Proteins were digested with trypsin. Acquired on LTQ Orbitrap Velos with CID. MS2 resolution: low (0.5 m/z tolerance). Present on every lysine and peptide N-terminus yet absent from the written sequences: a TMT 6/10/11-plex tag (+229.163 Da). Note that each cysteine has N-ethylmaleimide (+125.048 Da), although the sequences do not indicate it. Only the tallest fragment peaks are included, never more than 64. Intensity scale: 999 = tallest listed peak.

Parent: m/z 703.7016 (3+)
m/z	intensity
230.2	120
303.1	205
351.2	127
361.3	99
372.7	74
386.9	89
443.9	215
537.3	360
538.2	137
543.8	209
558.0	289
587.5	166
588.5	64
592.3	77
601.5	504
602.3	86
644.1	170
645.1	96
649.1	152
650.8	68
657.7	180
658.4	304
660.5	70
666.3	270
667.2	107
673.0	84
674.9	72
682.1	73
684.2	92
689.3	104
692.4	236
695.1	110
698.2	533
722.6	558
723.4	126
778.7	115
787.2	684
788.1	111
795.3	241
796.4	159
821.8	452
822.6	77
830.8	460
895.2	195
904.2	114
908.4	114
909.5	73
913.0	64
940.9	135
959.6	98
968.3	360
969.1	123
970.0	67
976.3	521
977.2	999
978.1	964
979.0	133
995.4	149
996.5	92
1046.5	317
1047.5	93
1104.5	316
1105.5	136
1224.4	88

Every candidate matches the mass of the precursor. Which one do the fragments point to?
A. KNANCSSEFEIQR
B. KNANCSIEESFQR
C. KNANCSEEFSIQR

B
The b and y ion matches total 14 for A, 18 for B and 13 for C.

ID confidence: near certain, 99%
Marked peaks: [(303.1, "y2"), (351.2, "b2^2"), (386.9, "b3^2"), (443.9, "b4^2"), (537.3, "y4"), (538.2, "y4 iso1"), (558.0, "b5^2"), (587.5, "b1"), (588.5, "b1 iso1"), (592.3, "b6-18^2"), (601.5, "b6^2"), (660.5, "y10-18^2"), (666.3, "y5"), (667.2, "y5 iso1"), (722.6, "b8^2"), (787.2, "b9^2"), (795.3, "y6"), (796.4, "y6 iso1"), (830.8, "b10^2"), (904.2, "b11^2"), (908.4, "y7"), (909.5, "y7 iso1"), (968.3, "b12^2"), (995.4, "y8"), (996.5, "y8 iso1")]